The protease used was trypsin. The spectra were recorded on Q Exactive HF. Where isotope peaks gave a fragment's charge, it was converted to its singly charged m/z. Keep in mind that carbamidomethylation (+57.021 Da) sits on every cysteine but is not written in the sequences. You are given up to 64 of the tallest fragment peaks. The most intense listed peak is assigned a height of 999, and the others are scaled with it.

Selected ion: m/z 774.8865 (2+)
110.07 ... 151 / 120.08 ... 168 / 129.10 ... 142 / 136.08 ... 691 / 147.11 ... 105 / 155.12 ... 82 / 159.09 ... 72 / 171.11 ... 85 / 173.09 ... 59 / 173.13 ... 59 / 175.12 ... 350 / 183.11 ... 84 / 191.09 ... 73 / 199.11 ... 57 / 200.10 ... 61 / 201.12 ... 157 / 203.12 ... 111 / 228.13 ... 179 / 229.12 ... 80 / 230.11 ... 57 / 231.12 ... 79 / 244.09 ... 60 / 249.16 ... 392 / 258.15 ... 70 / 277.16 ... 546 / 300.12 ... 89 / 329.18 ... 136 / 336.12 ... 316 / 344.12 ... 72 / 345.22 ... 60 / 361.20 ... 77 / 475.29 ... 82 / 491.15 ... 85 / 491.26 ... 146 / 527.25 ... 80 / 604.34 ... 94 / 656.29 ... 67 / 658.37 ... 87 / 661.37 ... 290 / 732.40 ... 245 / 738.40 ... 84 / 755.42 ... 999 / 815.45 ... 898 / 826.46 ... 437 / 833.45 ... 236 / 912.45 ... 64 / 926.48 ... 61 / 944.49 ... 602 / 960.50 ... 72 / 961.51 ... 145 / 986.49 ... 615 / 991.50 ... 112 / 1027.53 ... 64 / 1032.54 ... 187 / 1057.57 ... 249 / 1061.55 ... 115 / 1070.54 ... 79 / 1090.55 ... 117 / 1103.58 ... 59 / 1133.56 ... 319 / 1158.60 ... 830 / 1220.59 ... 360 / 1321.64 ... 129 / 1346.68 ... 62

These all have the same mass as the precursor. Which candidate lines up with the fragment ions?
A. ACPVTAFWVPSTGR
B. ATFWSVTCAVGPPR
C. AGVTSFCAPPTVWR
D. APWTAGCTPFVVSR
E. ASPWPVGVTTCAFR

C fits best. In terms of matched b and y ions, the counts are 1 for A, 2 for B, 11 for C, 2 for D and 1 for E.

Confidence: 0.99
Identified fragments:
120.08: immonium F
159.09: immonium W
175.12: y1+
228.13: b3+
258.15: internal-GVT
329.18: b4+
361.20: y2+
658.37: y5+
738.40: y6-NH3+
755.42: y6+
826.46: y7+
986.49: y8+
1133.56: y9+
1220.59: y10+
1321.64: y11+